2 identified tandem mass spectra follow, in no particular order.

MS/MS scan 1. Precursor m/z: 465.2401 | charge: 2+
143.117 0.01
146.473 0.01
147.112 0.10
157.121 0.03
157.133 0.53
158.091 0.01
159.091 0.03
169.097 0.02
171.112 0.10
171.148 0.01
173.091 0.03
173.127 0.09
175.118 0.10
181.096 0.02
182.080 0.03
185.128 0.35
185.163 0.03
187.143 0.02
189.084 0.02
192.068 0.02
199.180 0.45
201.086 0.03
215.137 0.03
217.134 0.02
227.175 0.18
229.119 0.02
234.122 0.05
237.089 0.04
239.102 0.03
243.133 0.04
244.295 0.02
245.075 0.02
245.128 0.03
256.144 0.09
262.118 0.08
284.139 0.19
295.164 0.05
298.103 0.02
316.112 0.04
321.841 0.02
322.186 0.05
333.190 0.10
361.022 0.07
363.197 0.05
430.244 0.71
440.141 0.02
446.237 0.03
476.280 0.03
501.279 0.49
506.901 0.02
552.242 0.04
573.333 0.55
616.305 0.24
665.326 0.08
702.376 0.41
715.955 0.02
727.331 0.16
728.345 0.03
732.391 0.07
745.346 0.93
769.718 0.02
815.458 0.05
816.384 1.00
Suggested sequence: LAEDAPWK
How sure: near certain, 99%
Precursor mass error: +0.2 ppm
Peptide ends: one end was not made by the enzyme
Stretches of unproven order: none
Ions assigned:
143.117 0.01 n/a
146.473 0.01 n/a
147.112 0.10 y1+
157.121 0.03 n/a
157.133 0.53 a2+
158.091 0.01 n/a
159.091 0.03 imm. W
169.097 0.02 internal AP
171.112 0.10 n/a
171.148 0.01 n/a
173.091 0.03 internal AE-CO
173.127 0.09 n/a
175.118 0.10 n/a
181.096 0.02 n/a
182.080 0.03 n/a
185.128 0.35 b2+
185.163 0.03 n/a
187.143 0.02 n/a
189.084 0.02 n/a
192.068 0.02 n/a
199.180 0.45 n/a
201.086 0.03 internal AE
215.137 0.03 n/a
217.134 0.02 n/a
227.175 0.18 n/a
229.119 0.02 n/a
234.122 0.05 n/a
237.089 0.04 n/a
239.102 0.03 n/a
243.133 0.04 n/a
244.295 0.02 n/a
245.075 0.02 internal ED
245.128 0.03 n/a
256.144 0.09 internal PW-CO
262.118 0.08 n/a
284.139 0.19 internal PW
295.164 0.05 n/a
298.103 0.02 internal AED-H2O
316.112 0.04 internal AED
321.841 0.02 n/a
322.186 0.05 n/a
333.190 0.10 y2+
361.022 0.07 n/a
363.197 0.05 n/a
430.244 0.71 y3+
440.141 0.02 n/a
446.237 0.03 n/a
476.280 0.03 n/a
501.279 0.49 y4+
506.901 0.02 n/a
552.242 0.04 n/a
573.333 0.55 n/a
616.305 0.24 y5+
665.326 0.08 n/a
702.376 0.41 n/a
715.955 0.02 n/a
727.331 0.16 y6-H2O+
728.345 0.03 n/a
732.391 0.07 n/a
745.346 0.93 y6+
769.718 0.02 n/a
815.458 0.05 n/a
816.384 1.00 y7+

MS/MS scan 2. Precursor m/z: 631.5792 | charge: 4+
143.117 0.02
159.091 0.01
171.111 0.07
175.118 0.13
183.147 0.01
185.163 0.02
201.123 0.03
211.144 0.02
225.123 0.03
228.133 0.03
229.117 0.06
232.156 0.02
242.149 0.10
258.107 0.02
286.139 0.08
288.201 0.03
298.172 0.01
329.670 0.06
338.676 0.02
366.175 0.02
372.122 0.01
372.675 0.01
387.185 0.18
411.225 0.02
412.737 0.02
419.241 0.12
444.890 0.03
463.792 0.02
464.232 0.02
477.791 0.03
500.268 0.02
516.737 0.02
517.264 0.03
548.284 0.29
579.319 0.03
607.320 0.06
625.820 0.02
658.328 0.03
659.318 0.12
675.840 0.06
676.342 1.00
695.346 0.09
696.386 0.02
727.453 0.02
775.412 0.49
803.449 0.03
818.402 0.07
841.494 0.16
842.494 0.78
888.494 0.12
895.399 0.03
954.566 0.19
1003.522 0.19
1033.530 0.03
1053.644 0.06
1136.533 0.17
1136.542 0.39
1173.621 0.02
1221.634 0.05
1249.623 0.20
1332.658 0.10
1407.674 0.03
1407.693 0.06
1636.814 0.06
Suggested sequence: LQVEHPVTECITGLDLVQEMIR
How sure: very likely, 90%
Ions assigned:
143.117 0.02 internal GL-CO
159.091 0.01 n/a
171.111 0.07 internal GL
175.118 0.13 y1+
183.147 0.01 n/a
185.163 0.02 n/a
201.123 0.03 internal VT
211.144 0.02 n/a
225.123 0.03 b2-NH3+
228.133 0.03 internal QV
229.117 0.06 internal VE
232.156 0.02 n/a
242.149 0.10 b2+
258.107 0.02 internal QE
286.139 0.08 internal GLD
288.201 0.03 y2+
298.172 0.01 n/a
329.670 0.06 y5-H2O++
338.676 0.02 y5++
366.175 0.02 internal VEH
372.122 0.01 n/a
372.675 0.01 n/a
387.185 0.18 internal TGLD
411.225 0.02 n/a
412.737 0.02 n/a
419.241 0.12 y3+
444.890 0.03 n/a
463.792 0.02 n/a
464.232 0.02 n/a
477.791 0.03 n/a
500.268 0.02 n/a
516.737 0.02 n/a
517.264 0.03 b9++
548.284 0.29 y4+
579.319 0.03 a5+
607.320 0.06 b5+
625.820 0.02 n/a
658.328 0.03 y5-H2O+
659.318 0.12 y5-NH3+
675.840 0.06 b12++
676.342 1.00 y5+
695.346 0.09 b13-H2O++
696.386 0.02 n/a
727.453 0.02 n/a
775.412 0.49 y6+
803.449 0.03 b7+
818.402 0.07 b15++
841.494 0.16 n/a
842.494 0.78 n/a
888.494 0.12 y7+
895.399 0.03 n/a
954.566 0.19 n/a
1003.522 0.19 y8+
1033.530 0.03 b9+
1053.644 0.06 n/a
1136.533 0.17 n/a
1136.542 0.39 b10+
1173.621 0.02 y10+
1221.634 0.05 a11+
1249.623 0.20 b11+
1332.658 0.10 b12-H2O+
1407.674 0.03 n/a
1407.693 0.06 b13+
1636.814 0.06 n/a

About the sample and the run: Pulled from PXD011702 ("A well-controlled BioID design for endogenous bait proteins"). Sample source (organism): Homo sapiens. The study develops a BioID proximity-labelling design for endogenous p53 in which a T2A-BirA* module is knocked into the TP53 locus and a base editor converts T2A cleavage into a p53-BirA* fusion, giving isogenic control and bait populations. Endogenous-design samples are compared with forced overexpression of p53-BirA* and parental controls by label-free quantification after doxorubicin treatment, in biological triplicate. Protein cleavage by trypsin. Acquisition was done on Q Exactive. Multiply charged fragments may be listed at their singly charged m/z, since the data were charge-deconvoluted.